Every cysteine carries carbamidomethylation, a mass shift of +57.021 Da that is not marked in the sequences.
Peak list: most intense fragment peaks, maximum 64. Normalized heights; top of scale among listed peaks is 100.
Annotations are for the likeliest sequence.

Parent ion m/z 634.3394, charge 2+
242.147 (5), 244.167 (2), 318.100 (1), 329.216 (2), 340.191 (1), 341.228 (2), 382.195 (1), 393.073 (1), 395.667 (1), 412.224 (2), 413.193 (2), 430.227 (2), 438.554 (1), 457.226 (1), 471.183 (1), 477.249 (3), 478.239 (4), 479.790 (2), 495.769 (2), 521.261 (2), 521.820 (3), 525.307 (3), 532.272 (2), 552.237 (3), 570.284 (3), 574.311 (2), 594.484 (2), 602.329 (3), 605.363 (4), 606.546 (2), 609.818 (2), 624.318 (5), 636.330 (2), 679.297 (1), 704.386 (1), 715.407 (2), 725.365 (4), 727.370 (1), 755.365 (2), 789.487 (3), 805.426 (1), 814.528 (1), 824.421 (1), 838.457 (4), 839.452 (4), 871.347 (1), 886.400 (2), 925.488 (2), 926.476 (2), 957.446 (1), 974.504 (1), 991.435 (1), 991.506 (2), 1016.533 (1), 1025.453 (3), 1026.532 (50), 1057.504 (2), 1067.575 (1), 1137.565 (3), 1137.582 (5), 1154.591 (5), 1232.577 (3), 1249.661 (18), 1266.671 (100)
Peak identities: 477.249 -> y4; 624.318 -> y5 +F; 725.365 -> y6 +T; 838.457 -> y7 +I; 925.488 -> y8 +S; 1026.532 -> y9 +T; 1154.591 -> y10 +Q; 242.147 -> b2 +IQ; 430.227 -> b4 +TS; 1137.565 -> y10-NH3; 412.224 -> b4-H2O; 525.307 -> b5-H2O
Match: IQTSITFLCGK
Confidence: high, 99%
Modifications: only the fixed ones; Chemical formula: C56H94N14O17S; Calculated mass: 1266.6642 Da; Precursor error: +0.0 ppm; Share of listed intensity explained: 29%; Bond coverage: 7 of 10; Taxon: Mus musculus; Neutral mass: 1266.664 Da; Order taken from the database: L8-K11

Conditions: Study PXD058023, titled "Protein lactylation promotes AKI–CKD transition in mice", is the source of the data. The sample derives from Mus musculus. Kidney tissue ground in liquid nitrogen and lysed in 8 M urea with deacetylase inhibitors (NAM, TSA). Proteins reduced with DTT, alkylated with iodoacetamide and digested with trypsin. Lactyl-lysine peptides enriched, analysed by LC-MS/MS on a timsTOF Pro. The sample: material: kidney. Peptides were generated by digestion with trypsin. The measurements were made on timsTOF Pro. Where isotope peaks gave a fragment's charge, it was converted to its singly charged m/z.